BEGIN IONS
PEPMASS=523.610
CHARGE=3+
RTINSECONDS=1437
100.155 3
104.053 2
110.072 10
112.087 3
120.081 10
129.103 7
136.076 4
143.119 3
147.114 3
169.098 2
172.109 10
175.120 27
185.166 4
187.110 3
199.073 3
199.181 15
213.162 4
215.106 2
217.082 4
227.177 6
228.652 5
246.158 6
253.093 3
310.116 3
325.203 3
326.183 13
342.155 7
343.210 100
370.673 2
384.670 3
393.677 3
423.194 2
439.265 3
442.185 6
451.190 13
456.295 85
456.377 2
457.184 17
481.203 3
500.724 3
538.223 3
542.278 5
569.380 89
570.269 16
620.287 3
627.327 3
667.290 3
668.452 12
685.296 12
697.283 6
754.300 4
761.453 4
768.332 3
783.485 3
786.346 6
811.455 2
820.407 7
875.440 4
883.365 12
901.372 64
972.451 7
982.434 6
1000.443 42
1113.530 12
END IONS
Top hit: FGHDIDTDVIIPAR, probability 0.99
Mods: none
Calculated mass: 1567.7995 Da
Explained intensity: 90%
Species: Acididesulfobacillus acetoxydans
Observed mass: 1567.808 Da
Order not fixed by the main ion series: F1-H3
Assigned peaks: 110.07 imm. H; 112.09 imm. R-NH3; 120.08 imm. F; 169.10 int. PA; 172.11 y3²⁺; 175.12 y1; 185.17 int. VI-CO; 199.07 int. DT-H2O; 199.18 int. II-CO; 213.16 int. VI; 217.08 int. DT; 227.18 int. II; 228.65 y4²⁺; 246.16 y2; 253.09 int. HD; 310.12 int. GHD; 326.18 y3-NH3; 342.16 b3; 343.21 y3; 384.67 b7-H2O²⁺; 393.68 b7²⁺; 439.27 y4-NH3; 442.19 b8-H2O²⁺; 451.19 b8²⁺; 456.30 y4; 457.18 b4; 481.20 int. HDID; 500.72 b9²⁺; 542.28 a5; 569.38 y5; 570.27 b5; 667.29 b6-H2O; 668.45 y6; 685.30 b6; 768.33 b7-H2O; 786.35 b7; 883.37 b8-H2O; 901.37 b8; 972.45 a9; 982.43 b9-H2O; 1000.44 b9; 1113.53 b10

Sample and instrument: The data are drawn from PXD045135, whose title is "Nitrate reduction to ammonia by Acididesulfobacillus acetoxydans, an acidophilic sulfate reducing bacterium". Organism(s): Acididesulfobacillus acetoxydans. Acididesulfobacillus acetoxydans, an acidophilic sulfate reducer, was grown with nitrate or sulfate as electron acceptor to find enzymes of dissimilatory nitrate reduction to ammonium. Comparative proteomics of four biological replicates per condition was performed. Sample conditions: strain: DSM 29876; material: cells; medium: anoxic basal medium with glycerol and yeast extract; time: mid-exponential phase; treatment: nitrate as electron acceptor (20 mM nitrate). The peptides come from proteins digested with trypsin. Instrument: Orbitrap Exploris 480; fragmentation: HCD.